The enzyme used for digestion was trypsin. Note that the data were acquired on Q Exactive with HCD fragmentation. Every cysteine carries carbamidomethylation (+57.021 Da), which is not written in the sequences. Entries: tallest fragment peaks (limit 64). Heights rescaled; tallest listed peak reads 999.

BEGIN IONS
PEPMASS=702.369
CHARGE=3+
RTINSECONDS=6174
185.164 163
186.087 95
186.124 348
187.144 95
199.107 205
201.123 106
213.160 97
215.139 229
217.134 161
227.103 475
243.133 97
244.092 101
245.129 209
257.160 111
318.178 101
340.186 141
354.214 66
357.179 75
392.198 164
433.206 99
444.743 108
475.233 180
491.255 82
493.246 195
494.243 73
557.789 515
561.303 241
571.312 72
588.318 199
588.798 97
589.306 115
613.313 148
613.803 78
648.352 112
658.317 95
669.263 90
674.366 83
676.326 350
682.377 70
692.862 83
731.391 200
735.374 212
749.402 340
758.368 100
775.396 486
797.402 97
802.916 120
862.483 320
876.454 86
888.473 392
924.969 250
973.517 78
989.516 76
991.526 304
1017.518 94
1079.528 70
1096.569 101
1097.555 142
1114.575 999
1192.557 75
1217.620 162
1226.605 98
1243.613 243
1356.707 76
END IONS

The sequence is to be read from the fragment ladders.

The precursor's neutral mass is 2104.085 Da, given m/z 702.369 and charge 3+.

y series, read from the C-terminus, starting from water plus a proton (19.018):
y(n) 318.178: +299.160 = possibly L/I + W
y(n) 433.206: +115.028 = D
y(n) 561.303: +128.097 = K
y(n) 676.326: +115.023 = D
y(n) 775.396: +99.070 = V
y(n) 888.473: +113.077 = L/I
y(n) 1017.518: +129.045 = E
y(n) 1114.575: +97.057 = P
y(n) 1243.613: +129.038 = E
y(n) 1356.707: +113.094 = L/I
Last y -> MH+ (whole peptide): 748.39 = a gap, not read here

We read the b series from the N-terminus, starting from a proton (1.007):
b(n) 257.160: +256.153 = possibly K + Q
b(n) 354.214: +97.054 = P
b(n) 648.352: +294.138 = maybe F + F
b(n) 749.402: +101.050 = T
b(n) 862.483: +113.081 = L/I
b(n) 991.526: +129.043 = E
b(n) 1217.620: +226.094 = possibly E + P

Result: [256.153]P[294.138]TLEPELVDKD[299.160], incomplete where a mass is shown. Mass does not tell L from I, so L stands for either.

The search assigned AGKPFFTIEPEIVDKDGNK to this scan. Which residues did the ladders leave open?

256.153: AGK, 256.154 by calculation
294.138: FF, 294.137 by calculation
299.160: GNK, 299.159 by calculation
Calculated mass 2104.084 Da; observed 2104.085 Da.

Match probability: 0.99
What each peak is: 318.178 = y3 +GNK; 433.206 = y4 +D; 561.303 = y5 +K; 676.326 = y6 +D; 775.396 = y7 +V; 888.473 = y8 +I; 444.743 = y8²⁺; 1017.518 = y9 +E; 1114.575 = y10 +P; 557.789 = y10²⁺; 1243.613 = y11 +E; 1356.707 = y12 +I; 802.916 = y14²⁺ +FT; 876.454 = y15²⁺ +F; 924.969 = y16²⁺ +P; 257.160 = b3 +AGK; 354.214 = b4 +P; 648.352 = b6 +FF; 749.402 = b7 +T; 862.483 = b8 +I; 991.526 = b9 +E; 1217.620 = b11 +PE; 658.317 = y6-H2O; 758.368 = y7-NH3; 1096.569 = y10-H2O; 1097.555 = y10-NH3; 1226.605 = y11-NH3; 613.313 = y11-H2O²⁺; 613.803 = y11-NH3²⁺; 731.391 = b7-H2O; 973.517 = b9-H2O; 185.164 = internal IV-CO; 186.124 = internal GK; 187.144 = internal TI-CO; 199.107 = internal EP-CO; 213.160 = internal IV; 215.139 = internal TI; 217.134 = internal PF-CO; 227.103 = internal EP; 243.133 = internal IE; 245.129 = internal PF; 340.186 = internal IEP; 392.198 = internal PFF; 493.246 = internal PFFT; 682.377 = internal PEIVDK; 735.374 = internal PFFTIE